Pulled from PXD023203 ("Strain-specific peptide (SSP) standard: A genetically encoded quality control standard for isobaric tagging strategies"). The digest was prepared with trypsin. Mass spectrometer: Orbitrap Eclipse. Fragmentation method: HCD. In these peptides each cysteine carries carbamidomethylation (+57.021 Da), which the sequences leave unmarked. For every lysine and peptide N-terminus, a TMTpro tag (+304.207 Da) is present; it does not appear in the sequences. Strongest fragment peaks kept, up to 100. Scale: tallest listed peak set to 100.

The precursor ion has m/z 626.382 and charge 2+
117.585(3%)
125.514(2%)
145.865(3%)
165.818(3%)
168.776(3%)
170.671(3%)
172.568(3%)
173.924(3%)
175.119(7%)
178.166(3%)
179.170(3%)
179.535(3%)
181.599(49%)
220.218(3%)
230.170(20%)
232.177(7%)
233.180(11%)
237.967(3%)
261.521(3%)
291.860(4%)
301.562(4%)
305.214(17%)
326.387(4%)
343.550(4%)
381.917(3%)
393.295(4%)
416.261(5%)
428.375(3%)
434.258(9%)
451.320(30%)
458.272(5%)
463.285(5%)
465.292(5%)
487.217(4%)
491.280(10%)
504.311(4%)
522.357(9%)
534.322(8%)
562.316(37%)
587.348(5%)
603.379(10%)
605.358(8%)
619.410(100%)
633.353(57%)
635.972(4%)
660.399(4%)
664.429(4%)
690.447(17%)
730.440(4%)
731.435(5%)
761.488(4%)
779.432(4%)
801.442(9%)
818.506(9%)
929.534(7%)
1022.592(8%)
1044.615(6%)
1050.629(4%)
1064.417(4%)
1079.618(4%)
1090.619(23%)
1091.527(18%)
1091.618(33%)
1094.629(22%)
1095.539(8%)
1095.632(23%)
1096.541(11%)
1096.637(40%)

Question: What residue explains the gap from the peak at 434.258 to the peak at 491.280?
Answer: The gap comes to 57.022. The residue that fits is glycine (G), residue mass 57.021.

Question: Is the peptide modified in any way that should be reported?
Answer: Yes. On the peptide: formylation on T1.

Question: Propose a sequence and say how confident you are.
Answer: T[Formyl]GAAPAK
Estimated confidence: 90%

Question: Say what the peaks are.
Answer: 305.214: cleaved tag, 434.258: b1, 451.320: y1, 463.285: a2, 491.280: b2, 522.357: y2, 534.322: a3, 562.316: b3, 605.358: a4, 619.410: y3, 633.353: b4, 690.447: y4, 761.488: y5, 801.442: b6, 818.506: y6